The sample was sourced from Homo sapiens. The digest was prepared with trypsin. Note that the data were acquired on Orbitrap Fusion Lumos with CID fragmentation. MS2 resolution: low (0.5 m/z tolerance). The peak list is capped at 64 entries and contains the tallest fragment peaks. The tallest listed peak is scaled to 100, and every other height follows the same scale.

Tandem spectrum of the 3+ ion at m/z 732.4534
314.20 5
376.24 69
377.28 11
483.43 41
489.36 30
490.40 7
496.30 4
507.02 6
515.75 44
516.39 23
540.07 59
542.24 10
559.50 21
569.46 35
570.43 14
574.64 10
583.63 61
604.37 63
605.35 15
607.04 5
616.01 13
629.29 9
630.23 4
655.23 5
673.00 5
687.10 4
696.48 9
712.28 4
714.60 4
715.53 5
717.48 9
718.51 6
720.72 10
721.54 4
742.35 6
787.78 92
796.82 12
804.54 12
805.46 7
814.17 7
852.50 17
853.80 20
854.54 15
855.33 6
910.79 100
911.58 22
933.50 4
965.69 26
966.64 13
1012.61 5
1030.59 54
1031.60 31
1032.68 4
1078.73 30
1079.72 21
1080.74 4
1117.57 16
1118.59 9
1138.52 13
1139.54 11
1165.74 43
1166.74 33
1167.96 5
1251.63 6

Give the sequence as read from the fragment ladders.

The precursor appears at m/z 732.4534 with charge 3+; its neutral mass is 2194.338 Da.

y ions, from the C-terminus, starting at water plus a proton (19.018):
y1 376.24: +357.22 = K(+229.16)
y2 489.36: +113.12 = L/I
y3 604.37: +115.01 = D
y4 717.48: +113.11 = L/I
y5 804.54: +87.06 = S
y6 933.50: +128.96 = E
y7 1030.59: +97.09 = P
y8 1117.57: +86.98 = S
The gap from the last y ion to the whole peptide (MH+) is 1077.78, which corresponds to unidentified residues

b ions: N-terminus first, starting mass one proton (1.007):
b ion 569.46: +568.45 = unidentified residues
b ion 852.50: +283.04 = a gap that may be P + W (this step gives no order)
b ion 965.69: +113.19 = L/I
b ion 1078.73: +113.04 = L/I
b ion 1165.74: +87.01 = S

These steps get as far as {568.45}{283.04}LLSPESLDLK[+229.1629], leaving the gaps open. L stands for leucine or isoleucine, which have the same mass.

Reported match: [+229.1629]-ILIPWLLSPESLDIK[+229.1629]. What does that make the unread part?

568.45 = [+229.1629]-ILI (calculated 568.415)
283.04 = PW (calculated 283.132)
Total: 2194.338 Da calculated, 2194.338 Da from the precursor.

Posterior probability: 0.99
Peak assignments:
  376.24 y1
  489.36 y2
  604.37 y3
  717.48 y4
  804.54 y5
  933.50 y6
  1030.59 y7
  515.75 y7 2+
  1117.57 y8
  559.50 y8 2+
  616.01 y9 2+
  814.17 y12 2+
  569.46 b3
  852.50 b5
  965.69 b6
  483.43 b6 2+
  1078.73 b7
  540.07 b7 2+
  1165.74 b8
  583.63 b8 2+
  696.48 b10 2+
  796.82 b12 2+
  853.80 b13 2+
  910.79 b14 2+
  1012.61 y7-H2O
  607.04 y9-H2O 2+
  574.64 b8-H2O 2+
  377.28 y1 M+1
  490.40 y2 M+1
  570.43 b3 M+1
  605.35 y3 M+1
  805.46 y5 M+1
  966.64 b6 M+1
  1031.60 y7 M+1
  1079.72 b7 M+1
  1118.59 y8 M+1
  1166.74 b8 M+1